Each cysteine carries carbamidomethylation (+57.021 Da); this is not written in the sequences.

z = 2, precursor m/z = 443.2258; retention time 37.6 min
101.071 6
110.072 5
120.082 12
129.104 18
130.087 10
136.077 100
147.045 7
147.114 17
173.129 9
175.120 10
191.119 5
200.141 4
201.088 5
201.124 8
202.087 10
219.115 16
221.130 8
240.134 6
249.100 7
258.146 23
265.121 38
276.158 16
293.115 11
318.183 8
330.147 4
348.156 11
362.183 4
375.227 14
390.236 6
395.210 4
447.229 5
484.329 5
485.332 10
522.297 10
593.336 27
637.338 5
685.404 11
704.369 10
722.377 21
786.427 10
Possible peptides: {"YEAFVEK": "near certain"}
Elemental formula: C42H60N8O13
Error: +10.2 ppm
Backbone bonds with an ion: 6 of 6
Neutral mass: 884.437 Da
Matched peaks: 120.082 (imm. F); 129.104 (y1-18); 130.087 (y1-17); 136.077 (imm. Y); 147.114 (y1); 191.119 (internal AF-28); 201.088 (internal EA); 219.115 (internal AF); 258.146 (y2-18); 265.121 (a2); 276.158 (y2); 293.115 (b2); 318.183 (internal AFV); 330.147 (internal EAF-18); 348.156 (internal EAF); 375.227 (y3); 447.229 (internal EAFV); 522.297 (y4); 593.336 (y5); 704.369 (y6-18); 722.377 (y6)

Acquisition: Proteins were cut into peptides with trypsin. For these measurements the instrument was Orbitrap Fusion Lumos and fragmentation was done by HCD.